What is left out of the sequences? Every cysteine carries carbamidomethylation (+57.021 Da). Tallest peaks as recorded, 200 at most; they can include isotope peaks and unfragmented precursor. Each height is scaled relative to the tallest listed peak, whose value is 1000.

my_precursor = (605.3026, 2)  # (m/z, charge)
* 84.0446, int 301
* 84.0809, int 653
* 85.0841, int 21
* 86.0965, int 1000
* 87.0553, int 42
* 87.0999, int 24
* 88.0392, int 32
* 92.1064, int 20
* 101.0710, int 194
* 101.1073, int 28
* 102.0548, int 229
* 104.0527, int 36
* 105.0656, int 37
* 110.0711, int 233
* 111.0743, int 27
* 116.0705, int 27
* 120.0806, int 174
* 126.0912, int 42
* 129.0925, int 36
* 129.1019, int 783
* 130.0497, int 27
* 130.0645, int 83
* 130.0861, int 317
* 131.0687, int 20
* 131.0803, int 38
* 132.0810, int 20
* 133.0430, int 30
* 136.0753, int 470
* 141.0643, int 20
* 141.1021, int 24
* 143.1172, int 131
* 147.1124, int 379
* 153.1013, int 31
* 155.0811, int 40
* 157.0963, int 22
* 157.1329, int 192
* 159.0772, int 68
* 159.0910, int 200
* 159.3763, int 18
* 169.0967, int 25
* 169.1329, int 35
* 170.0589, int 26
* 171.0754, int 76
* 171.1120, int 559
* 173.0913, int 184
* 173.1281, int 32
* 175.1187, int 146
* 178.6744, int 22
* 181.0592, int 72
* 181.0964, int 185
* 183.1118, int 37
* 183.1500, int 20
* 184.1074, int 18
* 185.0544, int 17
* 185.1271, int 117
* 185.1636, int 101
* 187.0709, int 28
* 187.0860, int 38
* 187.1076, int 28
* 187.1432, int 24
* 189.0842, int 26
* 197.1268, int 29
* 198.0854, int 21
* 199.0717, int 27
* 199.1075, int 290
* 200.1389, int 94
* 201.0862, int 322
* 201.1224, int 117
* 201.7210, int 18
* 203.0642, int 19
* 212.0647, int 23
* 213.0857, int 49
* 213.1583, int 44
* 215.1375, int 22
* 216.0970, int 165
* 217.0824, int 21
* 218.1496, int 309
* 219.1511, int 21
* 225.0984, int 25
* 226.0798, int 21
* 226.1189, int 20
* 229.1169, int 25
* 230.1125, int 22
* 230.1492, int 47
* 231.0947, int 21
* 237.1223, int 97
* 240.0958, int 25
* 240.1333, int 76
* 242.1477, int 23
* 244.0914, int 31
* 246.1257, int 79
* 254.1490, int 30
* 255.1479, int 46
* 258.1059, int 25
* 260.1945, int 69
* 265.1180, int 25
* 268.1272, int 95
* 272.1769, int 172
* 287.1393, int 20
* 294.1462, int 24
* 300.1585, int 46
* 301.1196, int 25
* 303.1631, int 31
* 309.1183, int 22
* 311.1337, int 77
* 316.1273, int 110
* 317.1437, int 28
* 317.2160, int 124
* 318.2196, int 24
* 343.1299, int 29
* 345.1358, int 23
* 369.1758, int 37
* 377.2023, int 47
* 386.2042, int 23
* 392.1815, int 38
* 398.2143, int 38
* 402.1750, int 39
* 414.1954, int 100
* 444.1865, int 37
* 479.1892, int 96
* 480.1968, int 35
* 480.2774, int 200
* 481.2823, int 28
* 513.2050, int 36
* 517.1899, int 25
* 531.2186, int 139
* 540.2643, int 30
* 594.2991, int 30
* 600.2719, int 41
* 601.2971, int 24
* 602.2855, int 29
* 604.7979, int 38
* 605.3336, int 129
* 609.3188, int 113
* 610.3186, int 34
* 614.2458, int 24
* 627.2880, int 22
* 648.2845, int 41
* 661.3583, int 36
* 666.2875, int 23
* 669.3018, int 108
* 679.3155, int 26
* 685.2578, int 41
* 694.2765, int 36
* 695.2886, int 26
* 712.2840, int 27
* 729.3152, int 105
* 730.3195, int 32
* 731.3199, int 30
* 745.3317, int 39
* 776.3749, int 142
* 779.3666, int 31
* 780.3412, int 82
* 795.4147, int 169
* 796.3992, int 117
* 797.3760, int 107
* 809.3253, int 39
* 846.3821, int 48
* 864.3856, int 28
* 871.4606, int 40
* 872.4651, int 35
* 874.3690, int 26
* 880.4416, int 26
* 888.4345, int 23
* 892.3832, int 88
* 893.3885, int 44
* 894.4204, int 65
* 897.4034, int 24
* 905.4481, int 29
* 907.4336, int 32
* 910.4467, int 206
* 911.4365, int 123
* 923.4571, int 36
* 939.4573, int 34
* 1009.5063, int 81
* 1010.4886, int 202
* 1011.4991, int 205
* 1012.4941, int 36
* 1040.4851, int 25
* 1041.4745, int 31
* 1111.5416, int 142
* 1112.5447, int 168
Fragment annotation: y1-H2O (129.1019), Imm-K-NH3 (84.0809), a2 (171.1120), Imm-Y (136.0753), y1 (147.1124), y1-NH3 (130.0861), y2 (218.1496), Imm-E-H2O (84.0446), b2 (199.1075), Imm-E (102.0548), y8 13C (1011.4991), y8 (1010.4886), y4 (480.2774), Imm-W (159.0910), Imm-Q (101.0710), b2-H2O (181.0964), y6 (795.4147), y9 13C (1112.5447), y9 (1111.5416), int SQWE (531.2186), y3 (317.2160), y2-NH3 (201.1224), y5 (609.3188), b6 (729.3152), b4 (414.1954), int WEY (479.1892), b3-H2O (268.1272), y2-H2O (200.1389), b7 (892.3832), b7 13C (893.3885), b5 (600.2719), int SQW (402.1750), int EYV (392.1815), precursor 2+ (604.7979), int QWE (444.1865), y7 (923.4571), y8 13C2 (1012.4941), int WEY 13C (480.1968), y5 13C (610.3186), b6 13C (730.3195), b6 13C2 (731.3199), y7-H2O (905.4481), int TSQ (317.1437), y4 13C (481.2823), a7 (864.3856), Imm-K (101.1073), b6-NH3 (712.2840), b7-H2O (874.3690), y3 13C (318.2196), a4 (386.2042), y2 13C (219.1511), Imm-K-NH3 13C (85.0841)
Best hit: PTSQWEYVAK via the M+1 peak [90%]
Mods: none | Formula: C56H81N13O17 | Theoretical neutral mass: 1207.5873 Da | Explained intensity: 50% | Precursor neutral mass: 1208.591 Da (M+1 peak) | Stretches of unproven order: none
Likely co-fragmented peptide: AEVLQEYTEK [z=2] - b2 (201.0862), y3 (377.2023), y4 (540.2643), y5 (669.3018), y7 (910.4467)

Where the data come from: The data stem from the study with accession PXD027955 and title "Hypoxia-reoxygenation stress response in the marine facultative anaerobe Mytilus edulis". The sample is from Mytilus edulis. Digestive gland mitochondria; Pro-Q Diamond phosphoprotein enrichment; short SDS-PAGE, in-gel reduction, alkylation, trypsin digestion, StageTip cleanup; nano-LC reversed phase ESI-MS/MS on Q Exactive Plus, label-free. Experimental condition: material: digestive gland mitochondria; extract: phosphoprotein enrichment; treatment: normoxic control. Proteolysis: trypsin.